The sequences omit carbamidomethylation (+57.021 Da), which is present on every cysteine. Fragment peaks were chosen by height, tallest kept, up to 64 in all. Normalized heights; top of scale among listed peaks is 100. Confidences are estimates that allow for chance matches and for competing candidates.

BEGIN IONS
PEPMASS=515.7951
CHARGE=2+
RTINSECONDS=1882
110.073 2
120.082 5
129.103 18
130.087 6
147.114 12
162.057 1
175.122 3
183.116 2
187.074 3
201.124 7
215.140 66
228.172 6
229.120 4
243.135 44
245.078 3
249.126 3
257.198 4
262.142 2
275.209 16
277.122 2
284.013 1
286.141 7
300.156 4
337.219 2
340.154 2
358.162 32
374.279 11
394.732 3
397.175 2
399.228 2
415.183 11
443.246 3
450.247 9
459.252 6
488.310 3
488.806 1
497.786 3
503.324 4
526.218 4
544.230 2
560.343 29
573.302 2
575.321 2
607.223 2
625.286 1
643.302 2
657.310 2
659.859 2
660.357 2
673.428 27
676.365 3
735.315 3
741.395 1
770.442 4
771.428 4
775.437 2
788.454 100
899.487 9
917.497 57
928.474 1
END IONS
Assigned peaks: 129.103 = y1-H2O, 130.087 = y1-NH3, 147.114 = y1, 187.074 = int GE, 201.124 = int DL-CO, 215.140 = a2, 228.172 = int VK, 229.120 = int DL, 243.135 = b2, 245.078 = int ED, 257.198 = y2-H2O, 275.209 = y2, 286.141 = int DLG, 300.156 = int LGE, 337.219 = y6++, 340.154 = b3-H2O, 358.162 = b3, 374.279 = y3, 394.732 = y7++, 399.228 = int LGEV, 415.183 = int EDLG, 450.247 = y8-H2O++, 459.252 = y8++, 503.324 = y4, 560.343 = y5, 657.310 = b6, 673.428 = y6, 770.442 = y7-H2O, 771.428 = y7-NH3, 788.454 = y7, 899.487 = y8-H2O, 917.497 = y8
Sequences that fit:
* IEDLGEVKK, probability 99%
Molecular formula: C45H79N11O16; Calculated monoisotopic mass: 1029.5706 Da; Error: +4.9 ppm; Explained intensity: 89%; Protein match: Density-regulated protein (DENR, O43583); Position in protein: 190-198; Protein's organism: Homo sapiens; Observed mass: 1029.576 Da

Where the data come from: The biological source of the sample is Homo sapiens. Peptides were fragmented with HCD.